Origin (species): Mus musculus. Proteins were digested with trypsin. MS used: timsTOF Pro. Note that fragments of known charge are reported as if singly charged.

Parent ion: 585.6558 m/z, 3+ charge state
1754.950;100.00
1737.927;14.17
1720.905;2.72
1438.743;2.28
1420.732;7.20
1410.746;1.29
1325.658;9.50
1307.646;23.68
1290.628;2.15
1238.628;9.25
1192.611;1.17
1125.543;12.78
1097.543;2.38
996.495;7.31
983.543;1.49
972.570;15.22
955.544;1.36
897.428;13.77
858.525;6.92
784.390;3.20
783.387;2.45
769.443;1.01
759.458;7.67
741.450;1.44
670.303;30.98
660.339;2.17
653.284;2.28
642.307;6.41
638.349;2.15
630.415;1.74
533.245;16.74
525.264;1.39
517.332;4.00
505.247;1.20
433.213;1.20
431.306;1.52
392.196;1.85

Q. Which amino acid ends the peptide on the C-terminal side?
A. K, that is, lysine.

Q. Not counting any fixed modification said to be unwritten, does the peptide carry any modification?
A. No reportable modification.

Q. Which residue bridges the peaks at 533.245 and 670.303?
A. Spacing 137.058 -> histidine (H), residue mass 137.059.

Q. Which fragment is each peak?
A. y5 = 517.332, y6 = 630.415, y7 = 759.458, y8 = 858.525, y9 = 972.570, b4 = 533.245, b5 = 670.303, b6 = 783.387, b6 2+ = 392.196, b7 = 897.428, b8 = 996.495, b9 = 1125.543, b10 = 1238.628, b11 = 1325.658, b12 = 1438.743, y7-H2O = 741.450, y9-NH3 = 955.544, b11-H2O = 1307.646, b12-H2O = 1420.732, a4 = 505.247, a5 = 642.307, a9 = 1097.543, a12 = 1410.746, precursor = 1754.950

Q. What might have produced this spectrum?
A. RDFNHINVELSLLGK, confident, 99%

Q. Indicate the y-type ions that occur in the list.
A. y5, y6, y7, y8 and y9.

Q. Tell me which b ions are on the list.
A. b4, b5, b6, b7, b8, b9, b10, b11 and b12.

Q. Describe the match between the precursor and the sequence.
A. The calculated value is m/z 585.6564, and the resulting error is -1.1 ppm.

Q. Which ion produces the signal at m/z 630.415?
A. It is y6 at m/z 630.415: the last 6 residues (LSLLGK), charge 1+.